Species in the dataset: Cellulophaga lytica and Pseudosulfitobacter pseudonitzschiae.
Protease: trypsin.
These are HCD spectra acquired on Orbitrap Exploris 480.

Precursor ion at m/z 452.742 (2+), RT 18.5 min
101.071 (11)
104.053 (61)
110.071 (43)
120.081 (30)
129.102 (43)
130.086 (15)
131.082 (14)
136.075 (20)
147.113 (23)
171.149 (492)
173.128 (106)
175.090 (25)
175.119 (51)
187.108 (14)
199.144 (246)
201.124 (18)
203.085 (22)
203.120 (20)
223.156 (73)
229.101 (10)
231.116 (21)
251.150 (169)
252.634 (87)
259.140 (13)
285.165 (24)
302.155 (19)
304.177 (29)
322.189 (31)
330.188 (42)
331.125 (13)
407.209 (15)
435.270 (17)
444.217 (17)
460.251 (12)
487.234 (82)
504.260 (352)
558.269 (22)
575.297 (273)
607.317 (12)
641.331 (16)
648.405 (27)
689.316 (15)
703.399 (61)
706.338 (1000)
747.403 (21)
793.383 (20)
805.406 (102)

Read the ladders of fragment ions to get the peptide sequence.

The precursor is at m/z 452.742, its charge is 2+, and its neutral mass is 903.469 Da.

In the y series, reading runs from the C-terminus and begins at water plus a proton (19.018):
y1 175.119: +156.101 = R
y3 407.209: +232.090 = perhaps M + T (order unknown)
y4 504.260: +97.051 = P
y5 575.297: +71.037 = A
y6 706.338: +131.041 = M
y7 805.406: +99.068 = V
Going from the last y ion to the whole peptide (MH+): 99.07 = V

From the N-terminus, the b series, with one proton (1.007) as its origin:
b2 199.144: +198.137 = tentatively V + V
b3 330.188: +131.044 = M

These singly charged ions give only part of the sequence: VVMAP[232.090]R.

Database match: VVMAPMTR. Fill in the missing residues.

- MT: calculated 232.088, observed 232.090
The whole peptide comes to 903.467 Da, against 903.469 measured.

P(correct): 0.99
Fragment assignments: 175.119 (y1) | 407.209 (y3) | 504.260 (y4) | 252.634 (y4(2+)) | 575.297 (y5) | 706.338 (y6) | 805.406 (y7) | 199.144 (b2) | 330.188 (b3) | 259.140 (y2-NH3) | 487.234 (y4-NH3) | 558.269 (y5-NH3) | 689.316 (y6-NH3) | 171.149 (a2) | 175.090 (internal MA-CO) | 203.085 (internal MA) | 203.120 (internal VM-CO) | 229.101 (internal PM) | 231.116 (internal VM) | 302.155 (internal VMA) | 104.053 (imm(M))